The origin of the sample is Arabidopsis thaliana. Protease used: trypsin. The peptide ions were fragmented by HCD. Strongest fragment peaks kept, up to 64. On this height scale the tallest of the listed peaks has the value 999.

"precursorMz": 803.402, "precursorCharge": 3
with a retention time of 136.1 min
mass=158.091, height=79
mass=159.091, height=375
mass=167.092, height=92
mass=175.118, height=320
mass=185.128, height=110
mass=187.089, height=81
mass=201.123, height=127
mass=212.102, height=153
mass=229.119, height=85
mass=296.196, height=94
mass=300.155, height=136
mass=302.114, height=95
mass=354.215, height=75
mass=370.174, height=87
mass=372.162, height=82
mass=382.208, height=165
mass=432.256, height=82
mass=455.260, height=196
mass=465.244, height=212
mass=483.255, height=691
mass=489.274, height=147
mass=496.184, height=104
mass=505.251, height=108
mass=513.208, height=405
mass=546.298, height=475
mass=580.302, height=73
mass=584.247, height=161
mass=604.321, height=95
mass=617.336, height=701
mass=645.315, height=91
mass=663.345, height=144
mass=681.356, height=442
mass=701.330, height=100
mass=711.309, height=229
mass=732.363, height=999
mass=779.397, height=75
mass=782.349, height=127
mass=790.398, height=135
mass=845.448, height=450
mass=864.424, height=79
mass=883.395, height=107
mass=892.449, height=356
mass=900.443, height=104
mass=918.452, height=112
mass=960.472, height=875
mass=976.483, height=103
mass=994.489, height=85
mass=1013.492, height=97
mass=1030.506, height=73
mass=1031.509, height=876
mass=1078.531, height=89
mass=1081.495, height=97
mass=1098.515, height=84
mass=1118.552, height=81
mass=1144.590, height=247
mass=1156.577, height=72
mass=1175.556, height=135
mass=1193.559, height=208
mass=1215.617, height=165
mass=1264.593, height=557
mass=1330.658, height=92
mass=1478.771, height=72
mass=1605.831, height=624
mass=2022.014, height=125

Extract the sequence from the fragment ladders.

Precursor at m/z 803.402 and 3+, hence neutral mass 2407.184 Da.

y ions read from the C-terminal end; the starting point is water plus a proton (19.018):
y1 175.118: +156.100 = R
y(n) 432.256: +257.138 = a gap that may be E + K, or R + T (this step gives no order)
y(n) 489.274: +57.018 = G
y(n) 546.298: +57.024 = G
y(n) 617.336: +71.038 = A
y(n) 732.363: +115.027 = D
y(n) 845.448: +113.085 = L/I
y(n) 960.472: +115.024 = D
y(n) 1031.509: +71.037 = A
y(n) 1144.590: +113.081 = L/I
y(n) 1330.658: +186.068 = a gap that may be W, or A + D, or E + G (this step gives no order)
Gap between the last y ion and the whole peptide (MH+): 1077.53 = a gap, left open

b ions: N-terminus first, starting mass one proton (1.007):
b(n) 370.174: +369.167 = a gap, left open
b(n) 483.255: +113.081 = L/I
b(n) 580.302: +97.047 = P
b(n) 681.356: +101.054 = T
b(n) 892.449: +211.093 = a gap that may be N + P (this step gives no order)
b(n) 1078.531: +186.082 = W
b(n) 1193.559: +115.028 = D
b(n) 1264.593: +71.034 = A

Together the steps give [369.167 Da]LPT[211.093 Da]WDALADLDAGG[257.138 Da]R, with each open stretch written as its mass. Each L may be isoleucine.

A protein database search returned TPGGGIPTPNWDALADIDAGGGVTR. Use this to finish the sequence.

TPGGG accounts for the 369.167 gap (calc. 369.165).
PN accounts for the 211.093 gap (calc. 211.096).
GVT accounts for the 257.138 gap (calc. 257.138).
Its calculated mass is 2407.177 Da, and the precursor gives 2407.184.

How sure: probable
Peak labels:
y1-NH3 158.091
W immonium 159.091
y1 175.118
int. AL 185.128
int. VT 201.123
int. PN 212.102
int. DI 229.119
int. DAL 300.155
int. WD 302.114
b5 370.174
int. PGGGI 382.208
y4 432.256
a6 455.260
b6-H2O 465.244
b6 483.255
y5 489.274
int. PNWD 513.208
y6 546.298
b7 580.302
int. PNWDA 584.247
y7 617.336
b8-H2O 663.345
b8 681.356
int. PTPNWD 711.309
y8 732.363
y9 845.448
y17^2+ 864.424
b10 892.449
y10 960.472
y11-H2O 1013.492
y11 1031.509
b11 1078.531
y12 1144.590
b12-H2O 1175.556
b12 1193.559
b13 1264.593
y14 1330.658